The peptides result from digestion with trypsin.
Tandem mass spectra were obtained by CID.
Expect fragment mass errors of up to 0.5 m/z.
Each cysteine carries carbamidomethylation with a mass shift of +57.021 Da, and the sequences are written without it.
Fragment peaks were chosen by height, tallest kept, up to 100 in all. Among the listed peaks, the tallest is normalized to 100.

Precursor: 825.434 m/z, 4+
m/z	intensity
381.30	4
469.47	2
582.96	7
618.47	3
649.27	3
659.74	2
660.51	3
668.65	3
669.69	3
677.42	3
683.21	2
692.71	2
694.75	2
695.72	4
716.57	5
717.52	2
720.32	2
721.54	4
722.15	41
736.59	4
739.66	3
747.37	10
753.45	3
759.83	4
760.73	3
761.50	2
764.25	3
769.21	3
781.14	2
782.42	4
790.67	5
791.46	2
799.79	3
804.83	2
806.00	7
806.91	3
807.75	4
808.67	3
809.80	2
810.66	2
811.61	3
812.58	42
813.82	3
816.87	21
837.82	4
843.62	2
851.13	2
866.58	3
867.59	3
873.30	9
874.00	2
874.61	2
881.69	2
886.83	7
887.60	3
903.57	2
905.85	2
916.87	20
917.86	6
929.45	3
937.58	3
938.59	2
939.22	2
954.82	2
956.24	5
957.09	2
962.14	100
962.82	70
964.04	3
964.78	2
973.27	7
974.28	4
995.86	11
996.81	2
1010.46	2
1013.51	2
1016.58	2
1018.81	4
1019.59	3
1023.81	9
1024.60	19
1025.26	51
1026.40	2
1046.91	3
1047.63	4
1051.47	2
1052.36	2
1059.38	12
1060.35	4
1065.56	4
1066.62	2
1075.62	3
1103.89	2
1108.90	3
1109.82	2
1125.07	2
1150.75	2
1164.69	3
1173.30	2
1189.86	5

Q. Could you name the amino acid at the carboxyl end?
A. The residue is lysine (K).

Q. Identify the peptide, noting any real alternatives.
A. QVSTPEEIAQVATISANGDKAIGDLIAEAMKK, probability 99%

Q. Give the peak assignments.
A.
| m/z | ion |
|---|---|
| 677.42 | y6 |
| 873.30 | y17^2+ |
| 916.87 | y18^2+ |
| 962.14 | y28^3+ |
| 995.86 | y29^3+ |
| 1023.81 | y20^2+ |
| 1024.60 | y30^3+ |
| 1059.38 | y21^2+ |
| 1075.62 | y10 |

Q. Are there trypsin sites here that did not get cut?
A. The count is 2, after K20 and K31.

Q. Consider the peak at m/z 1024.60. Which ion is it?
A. m/z 1024.60 is identified as y30^3+, representing the last 30 residues (STPEEIAQVATISANGDKAIGDLIAEAMKK), charge 3+.